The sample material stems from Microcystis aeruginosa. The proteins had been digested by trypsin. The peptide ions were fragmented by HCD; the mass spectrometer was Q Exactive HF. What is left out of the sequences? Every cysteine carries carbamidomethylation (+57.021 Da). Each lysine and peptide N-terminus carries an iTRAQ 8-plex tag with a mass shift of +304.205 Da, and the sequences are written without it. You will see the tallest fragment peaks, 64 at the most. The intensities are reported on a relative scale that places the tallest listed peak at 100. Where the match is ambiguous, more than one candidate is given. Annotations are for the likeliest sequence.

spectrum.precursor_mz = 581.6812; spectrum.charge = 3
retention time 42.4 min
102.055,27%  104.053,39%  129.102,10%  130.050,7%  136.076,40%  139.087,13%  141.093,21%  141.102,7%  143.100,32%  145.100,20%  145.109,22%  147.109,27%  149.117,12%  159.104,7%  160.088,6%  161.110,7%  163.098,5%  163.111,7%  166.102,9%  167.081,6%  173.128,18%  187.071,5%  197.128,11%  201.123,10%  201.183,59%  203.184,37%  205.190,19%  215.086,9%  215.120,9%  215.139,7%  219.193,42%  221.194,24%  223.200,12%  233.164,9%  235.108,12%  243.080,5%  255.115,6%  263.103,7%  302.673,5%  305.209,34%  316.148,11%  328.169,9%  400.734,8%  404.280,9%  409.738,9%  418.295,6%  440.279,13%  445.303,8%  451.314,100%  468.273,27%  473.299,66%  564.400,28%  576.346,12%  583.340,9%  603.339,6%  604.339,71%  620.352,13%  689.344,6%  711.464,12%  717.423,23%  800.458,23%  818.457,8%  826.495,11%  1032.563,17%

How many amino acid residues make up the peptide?
Residue count: 10.

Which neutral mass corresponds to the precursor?
Computed: 1742.022 Da. Method: (m/z − 1.00728) × 3.

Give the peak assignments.
Imm-M	104.053
intact tag	305.209
int TVD	316.148
a2	445.303
y1	451.314
b2	473.299
y2	564.400
a3	576.346
b3	604.339
y3	711.464
b4	717.423
b5-H2O	800.458
y4	826.495
b7	1032.563

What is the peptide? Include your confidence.
PAMLTVDFLK, probability 99%

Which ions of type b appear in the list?
b2, b3, b4 and b7.

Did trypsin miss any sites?
No missed sites.